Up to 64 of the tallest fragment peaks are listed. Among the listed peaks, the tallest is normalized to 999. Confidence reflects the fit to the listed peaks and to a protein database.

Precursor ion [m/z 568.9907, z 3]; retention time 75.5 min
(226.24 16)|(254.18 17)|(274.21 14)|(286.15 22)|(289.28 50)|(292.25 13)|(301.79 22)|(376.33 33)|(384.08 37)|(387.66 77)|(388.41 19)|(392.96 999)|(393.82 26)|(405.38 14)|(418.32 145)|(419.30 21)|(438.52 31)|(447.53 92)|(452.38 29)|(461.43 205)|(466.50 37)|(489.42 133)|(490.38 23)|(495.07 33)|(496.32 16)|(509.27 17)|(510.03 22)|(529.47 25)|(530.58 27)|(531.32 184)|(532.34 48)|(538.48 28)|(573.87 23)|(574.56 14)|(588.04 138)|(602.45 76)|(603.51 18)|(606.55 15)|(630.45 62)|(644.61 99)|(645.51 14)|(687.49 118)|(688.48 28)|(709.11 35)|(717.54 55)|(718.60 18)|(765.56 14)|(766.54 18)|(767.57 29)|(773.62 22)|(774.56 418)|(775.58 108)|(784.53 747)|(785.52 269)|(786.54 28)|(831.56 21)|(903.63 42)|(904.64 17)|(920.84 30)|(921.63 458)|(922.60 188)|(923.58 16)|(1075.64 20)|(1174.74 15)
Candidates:
  (itraq8)-ALIDGFPGVLENR [confident, 99%]
Mods: an iTRAQ 8-plex tag on the N-terminus | Error: -0.6 ppm | Cleavages seen: 11 of 12 | Order not shown by the fragments: N12-R13
Peak identities:
289.28 → y(2)
376.33 → b(1)
392.96 → y(7)(2+)
418.32 → y(3)
419.30 → y(3) M+1
452.38 → b(6)-H2O(2+)
461.43 → a(2) or b(6)(2+)
466.50 → y(8)(2+)
489.42 → b(2)
490.38 → b(2) M+1
495.07 → y(9)(2+)
510.03 → b(7)(2+)
529.47 → b(8)-H2O(2+)
531.32 → y(4)
532.34 → y(4) M+1
538.48 → b(8)(2+)
588.04 → b(9)(2+)
602.45 → b(3)
603.51 → b(3) M+1
630.45 → y(5)
644.61 → b(10)(2+)
687.49 → y(6)
688.48 → y(6) M+1
709.11 → b(11)(2+)
717.54 → b(4)
718.60 → b(4) M+1
774.56 → b(5)
775.58 → b(5) M+1
784.53 → y(7)
785.52 → y(7) M+1
903.63 → b(6)-H2O
904.64 → b(6)-H2O M+1
921.63 → b(6)
922.60 → b(6) M+1
1075.64 → b(8)
1174.74 → b(9)

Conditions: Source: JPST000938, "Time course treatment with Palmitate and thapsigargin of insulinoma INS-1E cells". Sample origin: Rattus rattus. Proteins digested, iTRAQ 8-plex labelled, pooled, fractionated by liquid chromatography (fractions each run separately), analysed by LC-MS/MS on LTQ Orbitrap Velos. Sample details: material: INS-1E insulinoma cells; strain: INS-1E. Proteolysis was carried out with trypsin. Acquisition: CID on LTQ Orbitrap Velos. Fragment tolerance: 0.5 m/z.